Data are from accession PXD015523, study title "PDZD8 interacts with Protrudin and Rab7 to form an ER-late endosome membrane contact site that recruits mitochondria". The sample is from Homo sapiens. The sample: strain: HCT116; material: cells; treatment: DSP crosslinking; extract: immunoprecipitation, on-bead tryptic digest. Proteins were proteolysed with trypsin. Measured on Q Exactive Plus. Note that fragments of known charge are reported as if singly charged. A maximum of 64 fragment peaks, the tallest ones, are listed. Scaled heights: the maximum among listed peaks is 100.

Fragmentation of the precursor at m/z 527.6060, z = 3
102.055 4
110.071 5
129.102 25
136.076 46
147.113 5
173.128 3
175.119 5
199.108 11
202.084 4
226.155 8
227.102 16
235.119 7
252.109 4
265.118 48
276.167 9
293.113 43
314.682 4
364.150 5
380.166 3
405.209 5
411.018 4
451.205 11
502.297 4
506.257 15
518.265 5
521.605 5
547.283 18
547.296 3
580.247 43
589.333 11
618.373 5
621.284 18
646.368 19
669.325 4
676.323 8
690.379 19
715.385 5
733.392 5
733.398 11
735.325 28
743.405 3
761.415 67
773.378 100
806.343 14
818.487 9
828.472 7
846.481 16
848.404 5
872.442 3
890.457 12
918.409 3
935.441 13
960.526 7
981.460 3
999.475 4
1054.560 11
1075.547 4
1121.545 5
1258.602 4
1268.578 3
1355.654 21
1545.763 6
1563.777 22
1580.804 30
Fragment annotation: y1 +R 175.119; y2 +T 276.167; y3 +E 405.209; y4 +T 506.257; y5 +D 621.284; y6 +N 735.325; y7 +L 848.404; y8 +S 935.441; y10 +SV 1121.545; y11 +H 1258.602; y12 +P 1355.654; b2 +PK 226.155; b5 +PHS 547.296; b6 +V 646.368; b7 +S 733.398; b8 +L 846.481; b9 +N 960.526; b10 +D 1075.547; y8-NH3 918.409; y12-H2O 2+ 669.325; b6-H2O 2+ 314.682; b7-H2O 715.385; b8-H2O 828.472; a6 618.373; a8 818.487; precursor-H2O 3+ 521.605; precursor 1580.804; imm(E) 102.055; imm(H) 110.071
Candidates:
* PKPHSVSLNDTETR: very high, 99%
Elemental formula: C66H109N21O24; Precursor mass error: +0.5 ppm; Intensity explained: 32%; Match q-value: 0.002; Taxon: Homo sapiens; Precursor neutral mass: 1579.796 Da; Peptide ends: one end was not made by the enzyme; Order taken from the database: P1-K2